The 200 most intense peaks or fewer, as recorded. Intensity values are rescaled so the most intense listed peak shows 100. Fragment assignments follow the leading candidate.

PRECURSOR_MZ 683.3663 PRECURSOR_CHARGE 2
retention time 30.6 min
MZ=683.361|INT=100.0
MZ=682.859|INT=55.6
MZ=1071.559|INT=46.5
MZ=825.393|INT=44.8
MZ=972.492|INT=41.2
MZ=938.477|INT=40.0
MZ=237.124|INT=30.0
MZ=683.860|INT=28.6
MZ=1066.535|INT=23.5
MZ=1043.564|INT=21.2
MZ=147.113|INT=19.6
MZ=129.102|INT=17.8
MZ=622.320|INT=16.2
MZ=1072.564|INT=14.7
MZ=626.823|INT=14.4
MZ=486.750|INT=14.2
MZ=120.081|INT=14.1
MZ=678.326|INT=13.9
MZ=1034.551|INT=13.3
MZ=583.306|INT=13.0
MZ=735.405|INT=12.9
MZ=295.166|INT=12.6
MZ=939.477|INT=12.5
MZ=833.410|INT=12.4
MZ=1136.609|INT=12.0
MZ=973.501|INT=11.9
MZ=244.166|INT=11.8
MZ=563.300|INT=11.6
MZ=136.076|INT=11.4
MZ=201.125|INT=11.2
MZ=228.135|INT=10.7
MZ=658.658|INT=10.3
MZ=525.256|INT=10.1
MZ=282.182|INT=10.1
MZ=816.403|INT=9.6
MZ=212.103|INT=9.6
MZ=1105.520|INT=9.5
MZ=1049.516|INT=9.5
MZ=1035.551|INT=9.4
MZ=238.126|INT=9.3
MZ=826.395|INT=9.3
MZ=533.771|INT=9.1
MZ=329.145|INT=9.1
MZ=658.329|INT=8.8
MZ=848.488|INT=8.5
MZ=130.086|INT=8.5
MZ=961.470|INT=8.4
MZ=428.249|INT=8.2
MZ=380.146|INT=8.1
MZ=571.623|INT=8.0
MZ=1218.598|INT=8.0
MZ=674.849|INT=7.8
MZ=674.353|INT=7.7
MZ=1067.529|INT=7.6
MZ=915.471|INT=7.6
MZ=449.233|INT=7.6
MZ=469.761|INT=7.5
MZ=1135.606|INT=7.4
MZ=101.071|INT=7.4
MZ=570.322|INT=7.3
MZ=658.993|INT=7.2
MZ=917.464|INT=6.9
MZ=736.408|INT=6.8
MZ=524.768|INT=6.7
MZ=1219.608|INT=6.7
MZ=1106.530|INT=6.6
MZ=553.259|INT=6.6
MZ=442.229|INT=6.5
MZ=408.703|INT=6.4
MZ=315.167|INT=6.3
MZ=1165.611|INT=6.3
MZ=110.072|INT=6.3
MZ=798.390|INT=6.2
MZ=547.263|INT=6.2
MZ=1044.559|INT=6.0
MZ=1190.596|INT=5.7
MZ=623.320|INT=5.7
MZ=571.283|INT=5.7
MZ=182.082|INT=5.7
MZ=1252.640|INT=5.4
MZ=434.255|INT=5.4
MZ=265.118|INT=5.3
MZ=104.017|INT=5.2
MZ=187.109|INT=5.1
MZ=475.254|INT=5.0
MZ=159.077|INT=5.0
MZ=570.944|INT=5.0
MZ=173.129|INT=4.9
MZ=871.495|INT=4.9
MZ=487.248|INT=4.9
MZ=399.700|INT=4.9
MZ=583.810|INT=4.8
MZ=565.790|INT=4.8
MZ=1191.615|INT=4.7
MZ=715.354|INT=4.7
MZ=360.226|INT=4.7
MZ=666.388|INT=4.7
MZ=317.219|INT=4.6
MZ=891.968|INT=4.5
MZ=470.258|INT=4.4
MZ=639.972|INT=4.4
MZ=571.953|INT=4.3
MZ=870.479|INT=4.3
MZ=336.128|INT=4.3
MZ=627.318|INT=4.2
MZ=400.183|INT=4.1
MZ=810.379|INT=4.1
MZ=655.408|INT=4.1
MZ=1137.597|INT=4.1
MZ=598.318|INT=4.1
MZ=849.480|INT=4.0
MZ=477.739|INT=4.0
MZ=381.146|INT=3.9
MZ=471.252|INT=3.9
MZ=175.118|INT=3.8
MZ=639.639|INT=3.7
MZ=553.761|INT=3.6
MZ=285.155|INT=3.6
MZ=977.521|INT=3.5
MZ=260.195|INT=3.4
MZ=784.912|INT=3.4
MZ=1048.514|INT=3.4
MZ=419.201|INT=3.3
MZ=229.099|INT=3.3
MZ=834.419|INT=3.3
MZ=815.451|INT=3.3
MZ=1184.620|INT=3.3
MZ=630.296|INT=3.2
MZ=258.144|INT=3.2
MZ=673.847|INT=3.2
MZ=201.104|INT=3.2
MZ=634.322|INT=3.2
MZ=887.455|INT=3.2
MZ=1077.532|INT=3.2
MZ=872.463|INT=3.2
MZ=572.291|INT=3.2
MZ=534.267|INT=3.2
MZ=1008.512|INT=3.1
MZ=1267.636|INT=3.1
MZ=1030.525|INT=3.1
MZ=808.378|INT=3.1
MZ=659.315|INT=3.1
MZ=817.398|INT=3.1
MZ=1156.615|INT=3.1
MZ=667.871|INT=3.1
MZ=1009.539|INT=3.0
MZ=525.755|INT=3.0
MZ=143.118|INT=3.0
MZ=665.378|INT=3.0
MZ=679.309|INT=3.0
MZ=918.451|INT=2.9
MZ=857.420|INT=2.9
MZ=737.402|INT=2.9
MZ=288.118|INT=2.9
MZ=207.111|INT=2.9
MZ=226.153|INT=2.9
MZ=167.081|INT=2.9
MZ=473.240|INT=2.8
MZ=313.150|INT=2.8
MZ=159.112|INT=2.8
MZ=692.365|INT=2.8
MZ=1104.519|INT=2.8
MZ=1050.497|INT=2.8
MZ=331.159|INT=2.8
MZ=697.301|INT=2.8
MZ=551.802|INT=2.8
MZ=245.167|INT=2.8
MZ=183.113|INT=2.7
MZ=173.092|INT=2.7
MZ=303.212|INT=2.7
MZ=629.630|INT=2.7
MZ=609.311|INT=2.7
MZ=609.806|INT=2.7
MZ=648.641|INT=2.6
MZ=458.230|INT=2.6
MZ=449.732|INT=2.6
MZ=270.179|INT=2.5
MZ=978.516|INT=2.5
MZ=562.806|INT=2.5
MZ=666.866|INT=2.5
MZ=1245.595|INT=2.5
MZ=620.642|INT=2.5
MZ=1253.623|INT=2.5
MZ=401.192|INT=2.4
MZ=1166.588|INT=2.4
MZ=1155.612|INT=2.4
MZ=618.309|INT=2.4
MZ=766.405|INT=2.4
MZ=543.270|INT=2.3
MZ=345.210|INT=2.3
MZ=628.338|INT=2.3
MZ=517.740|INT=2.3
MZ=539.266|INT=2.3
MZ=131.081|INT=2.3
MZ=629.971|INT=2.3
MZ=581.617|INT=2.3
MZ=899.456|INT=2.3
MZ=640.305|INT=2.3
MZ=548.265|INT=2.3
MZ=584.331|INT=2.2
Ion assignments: 147.113 [y1 +K] | 303.212 [y2 +R] | 434.255 [y3 +M] | 563.300 [y4 +E] | 678.326 [y5 +D] | 825.393 [y6 +F] | 938.477 [y7 +L] | 1066.535 [y8 +Q] | 533.771 [y8(2+)] | 1165.611 [y9 +V] | 583.306 [y9(2+)] | 1252.640 [y10 +S] | 626.823 [y10(2+)] | 201.125 [b2 +LS] | 428.249 [b4 +VQ] | 129.102 [y1-H2O] | 130.086 [y1-NH3] | 1049.516 [y8-NH3] | 524.768 [y8-H2O(2+)] | 525.256 [y8-NH3(2+)] | 618.309 [y10-NH3(2+)] | 183.113 [b2-H2O] | 282.182 [b3-H2O] | 173.129 [a2] | 674.353 [parent-H2O(2+)] | 674.849 [parent-NH3(2+)] | 683.361 [parent(2+)] | 315.167 [int SVQ] | 101.071 [Q immonium] | 120.081 [F immonium] | 525.755 [y8-NH3(2+) 13C] | 534.267 [y8(2+) 13C] | 583.810 [y9(2+) 13C] | 683.860 [parent(2+) 13C] | 826.395 [y6 13C] | 939.477 [y7 13C] | 1067.529 [y8 13C]
Leading candidate: LSVQLFDEMRK
Confidence: high, 99%
Elemental formula: C60H100N16O18S
Share of listed intensity explained: 35%
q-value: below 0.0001
Protein: Acetyl-CoA acetyltransferase (Celly_2544, F0RIL7)
Looks chimeric with: ASATGELIFDNVK, charge 2, m/z 682.86; its peaks: 159.077 [b2] | 331.159 [b4] | 360.226 [y3] | 475.254 [y4] | 622.320 [y5] | 735.405 [y6] | 848.488 [y7] | 1034.551 [y9] | 1135.606 [y10] | 1218.598 [b12]

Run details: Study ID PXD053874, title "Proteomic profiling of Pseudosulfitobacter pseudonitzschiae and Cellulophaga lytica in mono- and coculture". Species listed for the study: Cellulophaga lytica and Pseudosulfitobacter pseudonitzschiae. Sample conditions: material: cells from agar colonies; medium: RMAR agar (1.2% agar). Enzymatic digestion was performed using trypsin. Recorded with HCD fragmentation (instrument: Orbitrap Exploris 480).